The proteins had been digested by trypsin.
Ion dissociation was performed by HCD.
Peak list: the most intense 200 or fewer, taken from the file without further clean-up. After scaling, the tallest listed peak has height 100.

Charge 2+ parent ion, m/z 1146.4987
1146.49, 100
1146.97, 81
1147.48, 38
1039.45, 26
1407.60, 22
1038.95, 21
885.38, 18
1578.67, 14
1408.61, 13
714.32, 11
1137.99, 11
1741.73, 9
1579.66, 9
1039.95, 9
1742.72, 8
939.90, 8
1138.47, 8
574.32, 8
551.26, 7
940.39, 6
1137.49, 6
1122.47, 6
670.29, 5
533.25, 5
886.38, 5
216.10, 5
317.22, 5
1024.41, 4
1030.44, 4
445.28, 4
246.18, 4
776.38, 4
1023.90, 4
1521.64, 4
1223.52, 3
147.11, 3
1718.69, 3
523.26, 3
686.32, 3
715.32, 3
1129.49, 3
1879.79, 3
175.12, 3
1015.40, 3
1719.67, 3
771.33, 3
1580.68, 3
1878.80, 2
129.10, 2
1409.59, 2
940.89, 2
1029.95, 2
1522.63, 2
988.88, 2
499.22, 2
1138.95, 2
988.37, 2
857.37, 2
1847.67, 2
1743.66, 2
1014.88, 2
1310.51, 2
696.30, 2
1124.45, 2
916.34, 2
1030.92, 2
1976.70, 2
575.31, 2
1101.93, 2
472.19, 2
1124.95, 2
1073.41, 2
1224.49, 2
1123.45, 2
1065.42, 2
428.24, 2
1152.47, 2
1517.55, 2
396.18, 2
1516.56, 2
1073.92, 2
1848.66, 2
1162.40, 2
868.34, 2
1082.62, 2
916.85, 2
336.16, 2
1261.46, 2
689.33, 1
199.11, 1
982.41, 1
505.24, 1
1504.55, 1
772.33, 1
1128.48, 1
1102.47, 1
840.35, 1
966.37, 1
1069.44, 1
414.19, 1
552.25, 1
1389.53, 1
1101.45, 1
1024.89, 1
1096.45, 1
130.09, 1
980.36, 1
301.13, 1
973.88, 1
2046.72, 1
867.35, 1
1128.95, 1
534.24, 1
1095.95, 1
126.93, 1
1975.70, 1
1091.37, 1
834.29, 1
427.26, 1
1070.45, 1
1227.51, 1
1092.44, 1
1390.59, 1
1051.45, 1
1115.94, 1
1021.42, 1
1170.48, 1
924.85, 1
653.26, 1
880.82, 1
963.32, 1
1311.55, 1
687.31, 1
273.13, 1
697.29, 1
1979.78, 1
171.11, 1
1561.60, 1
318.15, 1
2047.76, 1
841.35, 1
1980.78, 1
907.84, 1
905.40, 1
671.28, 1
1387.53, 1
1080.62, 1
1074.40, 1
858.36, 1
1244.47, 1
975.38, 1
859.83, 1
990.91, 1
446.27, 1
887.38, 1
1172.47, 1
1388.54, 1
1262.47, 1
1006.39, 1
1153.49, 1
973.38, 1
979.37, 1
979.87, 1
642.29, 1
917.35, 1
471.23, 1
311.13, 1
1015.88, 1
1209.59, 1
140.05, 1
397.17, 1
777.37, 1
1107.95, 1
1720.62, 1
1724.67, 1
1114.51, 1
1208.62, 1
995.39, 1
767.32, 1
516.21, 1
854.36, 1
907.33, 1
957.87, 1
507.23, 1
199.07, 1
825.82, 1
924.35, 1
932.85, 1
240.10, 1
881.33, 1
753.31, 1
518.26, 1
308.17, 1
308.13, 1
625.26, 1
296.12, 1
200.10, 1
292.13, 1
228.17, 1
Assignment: TNPTHYGNPSTGC(cam)ESDEQAVK
Match probability: 0.99
Modified residues: carbamidomethylation on C13 | Calculated monoisotopic mass: 2290.9761 Da | Bonds covered: 14 of 20 | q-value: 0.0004 | Cleavage: one end was not made by the enzyme | Order not fixed by the main ion series: T1-N2, P3-T4, P9-S10, G12-E14, S15-D16
Labelled peaks: 147.11 (y1), 246.18 (y2), 317.22 (y3), 445.28 (y4), 574.32 (y5), 776.38 (y7), 1122.47 (y10), 1223.52 (y11), 1407.60 (y13), 1521.64 (y14), 1578.67 (y15), 1741.73 (y16), 1878.80 (y17), 939.90 (y17^2), 1038.95 (y19^2), 216.10 (b2), 551.26 (b5), 714.32 (b6), 771.33 (b7), 885.38 (b8), 859.83 (b16^2), 1023.90 (b19^2), 129.10 (y1-H2O), 130.09 (y1-NH3), 228.17 (y2-H2O), 428.24 (y4-NH3), 1390.59 (y13-NH3), 1029.95 (y19-H2O^2), 1030.44 (y19-NH3^2), 199.07 (b2-NH3), 396.18 (b4-H2O), 397.17 (b4-NH3), 533.25 (b5-H2O), 1051.45 (b10-H2O), 1153.49 (b11-NH3), 1015.40 (b19-NH3^2), 523.26 (a5), 686.32 (a6), 1137.49 (p-H2O^2), 1137.99 (p-NH3^2), 1146.49 (p^2), 171.11 (AV internal), 199.11 (PT internal), 200.10 (QA internal), 670.29 (PTHYGN internal), 446.27 (y4 13C), 552.25 (b5 13C), 715.32 (b6 13C), 772.33 (b7 13C), 886.38 (b8 13C), 887.38 (b8 13C2), 940.39 (y17^2 13C), 940.89 (y17^2 13C2), 1024.41 (b19^2 13C), 1039.45 (y19^2 13C), 1039.95 (y19^2 13C2), 1408.61 (y13 13C), 1522.63 (y14 13C), 1579.66 (y15 13C), 1580.68 (y15 13C2), 1742.72 (y16 13C), 1879.79 (y17 13C)